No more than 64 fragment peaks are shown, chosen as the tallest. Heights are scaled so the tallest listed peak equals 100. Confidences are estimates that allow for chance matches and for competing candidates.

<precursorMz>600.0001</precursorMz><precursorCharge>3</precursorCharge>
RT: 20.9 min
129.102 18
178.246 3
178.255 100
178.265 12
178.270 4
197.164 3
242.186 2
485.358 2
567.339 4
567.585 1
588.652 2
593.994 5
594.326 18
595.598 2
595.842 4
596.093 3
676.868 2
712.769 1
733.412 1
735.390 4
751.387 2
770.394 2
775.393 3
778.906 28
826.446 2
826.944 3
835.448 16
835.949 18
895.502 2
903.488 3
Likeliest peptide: KLSGFSFKKNKKEAGE (high)
Modifications: none | Calculated monoisotopic mass: 1796.9785 Da | Error: -0.0 ppm | Explained intensity: 39% | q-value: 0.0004 | Protein match: Myristoylated alanine-rich C-kinase substrate (MARCKS, P29966) | Protein positions: 165-180 | Measured neutral mass: 1796.978 Da
Explained peaks:
775.393 → y(7)
903.488 → y(8)
735.390 → y(13)^2
778.906 → y(14)^2
835.448 → y(15)^2
242.186 → b(2)
895.502 → b(8)
770.394 → y(14)-17^2
826.446 → y(15)-18^2
593.994 → p-18^3
594.326 → p-17^3
826.944 → y(15)-18^2 iso1
835.949 → y(15)^2 iso1

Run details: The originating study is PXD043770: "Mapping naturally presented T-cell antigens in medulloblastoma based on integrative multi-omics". Organism: Homo sapiens. The peptides went into the measurement without being digested by a protease. Tandem mass spectra were obtained on Orbitrap Fusion Lumos by means of HCD fragmentation.